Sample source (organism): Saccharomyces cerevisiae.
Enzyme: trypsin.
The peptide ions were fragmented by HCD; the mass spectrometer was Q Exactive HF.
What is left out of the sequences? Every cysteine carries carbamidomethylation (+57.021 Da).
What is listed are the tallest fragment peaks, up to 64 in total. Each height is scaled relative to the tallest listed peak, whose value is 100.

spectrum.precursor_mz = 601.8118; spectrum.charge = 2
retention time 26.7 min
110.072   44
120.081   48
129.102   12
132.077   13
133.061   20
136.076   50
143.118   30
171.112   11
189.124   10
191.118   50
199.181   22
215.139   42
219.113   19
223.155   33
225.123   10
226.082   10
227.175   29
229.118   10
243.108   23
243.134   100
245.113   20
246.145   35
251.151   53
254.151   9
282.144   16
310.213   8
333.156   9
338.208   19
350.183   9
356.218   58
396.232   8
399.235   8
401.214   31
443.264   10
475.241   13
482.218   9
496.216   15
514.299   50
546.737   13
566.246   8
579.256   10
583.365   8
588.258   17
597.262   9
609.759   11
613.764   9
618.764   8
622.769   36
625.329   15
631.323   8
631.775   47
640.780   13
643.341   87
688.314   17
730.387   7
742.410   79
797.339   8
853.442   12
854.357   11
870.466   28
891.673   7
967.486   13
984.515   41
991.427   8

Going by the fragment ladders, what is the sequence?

Charge 2+ and m/z 601.8118 put the neutral mass of the precursor at 1201.609 Da.

Stepping through the y ions from the C-terminus, beginning from water plus a proton (19.018):
y2 245.113: +226.095 = a mass that would fit E + P
y3 401.214: +156.101 = R
y4 514.299: +113.085 = L/I
y5 643.341: +129.042 = E
y6 742.410: +99.069 = V
y7 870.466: +128.056 = Q
y8 984.515: +114.049 = N
From the end of the y ladder to the whole peptide (MH+): 218.10 = a mass that would fit A + F

b ions read from the N-terminal end; the starting point is a proton (1.007):
b2 219.113: +218.106 = a mass that would fit A + F
b3 333.156: +114.043 = N

Together the steps give (218.106 Da)NQVELR(226.095 Da), with each open stretch written as its mass. Leu and Ile weigh the same, so both are written L.

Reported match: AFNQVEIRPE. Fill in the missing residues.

Gap 218.106 -> AF (218.106)
Gap 226.095 -> PE (226.095)
Calculated mass 1201.609 Da; observed 1201.609 Da.

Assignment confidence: 99%
Peak annotations: 245.113 y2, 401.214 y3, 514.299 y4, 643.341 y5, 742.410 y6, 870.466 y7, 984.515 y8, 219.113 b2, 333.156 b3, 625.329 y5-H2O, 853.442 y7-NH3, 967.486 y8-NH3, 191.118 a2, 399.235 internal EIR, 120.081 Imm-F